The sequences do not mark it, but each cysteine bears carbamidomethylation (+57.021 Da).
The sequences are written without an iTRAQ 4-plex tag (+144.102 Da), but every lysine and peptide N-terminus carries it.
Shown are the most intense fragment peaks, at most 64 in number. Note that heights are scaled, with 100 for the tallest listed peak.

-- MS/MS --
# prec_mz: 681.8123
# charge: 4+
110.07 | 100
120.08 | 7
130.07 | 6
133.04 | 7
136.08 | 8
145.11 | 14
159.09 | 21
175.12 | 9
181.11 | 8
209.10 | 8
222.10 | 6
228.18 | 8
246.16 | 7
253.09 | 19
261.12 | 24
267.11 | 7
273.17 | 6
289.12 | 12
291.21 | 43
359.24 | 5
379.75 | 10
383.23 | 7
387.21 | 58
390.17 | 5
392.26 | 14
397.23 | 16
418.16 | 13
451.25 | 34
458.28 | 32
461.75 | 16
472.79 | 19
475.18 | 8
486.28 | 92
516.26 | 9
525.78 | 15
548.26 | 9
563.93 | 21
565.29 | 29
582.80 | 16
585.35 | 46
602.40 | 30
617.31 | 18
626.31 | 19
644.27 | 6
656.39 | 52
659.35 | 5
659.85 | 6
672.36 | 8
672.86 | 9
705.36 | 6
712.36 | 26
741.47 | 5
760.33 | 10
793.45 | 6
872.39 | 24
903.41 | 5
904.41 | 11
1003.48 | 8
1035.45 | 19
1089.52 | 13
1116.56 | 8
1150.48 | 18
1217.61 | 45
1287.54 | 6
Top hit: GANVVAHEQNSWHDYCFNCK
Chance of being right: 99%
Theoretical neutral mass: 2723.2213 Da
Intensity explained: 72%
Backbone bonds with an ion: 18 of 19
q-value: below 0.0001
Organism: Mus musculus
Measured neutral mass: 2723.220 Da
Assignments:
* 110.07 = imm(H)
* 120.08 = imm(F)
* 133.04 = imm(C(cam))
* 136.08 = imm(Y)
* 145.11 = intact tag
* 159.09 = imm(W)
* 181.11 = AH-28 internal
* 209.10 = AH internal
* 253.09 = HD internal
* 267.11 = HE internal
* 273.17 = b2
* 291.21 = y1
* 387.21 = b3
* 397.23 = b7(2+)
* 451.25 = y2
* 458.28 = a4
* 461.75 = b8(2+)
* 486.28 = b4
* 525.78 = b9(2+)
* 548.26 = y3-17
* 563.93 = b14(3+)
* 565.29 = y3
* 582.80 = b10(2+)
* 585.35 = b5
* 617.31 = b11-18(2+)
* 626.31 = b11(2+)
* 644.27 = y8(2+)
* 656.39 = b6
* 712.36 = y4
* 793.45 = b7
* 872.39 = y5
* 1035.45 = y6
* 1150.48 = y7
* 1287.54 = y8

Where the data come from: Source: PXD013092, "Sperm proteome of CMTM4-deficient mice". Sample organism: Mus musculus. Conditions of this sample: material: sperm; itraq mix: Cmtm4 knockout and wild type. Digest: trypsin. Source instrument: Q Exactive.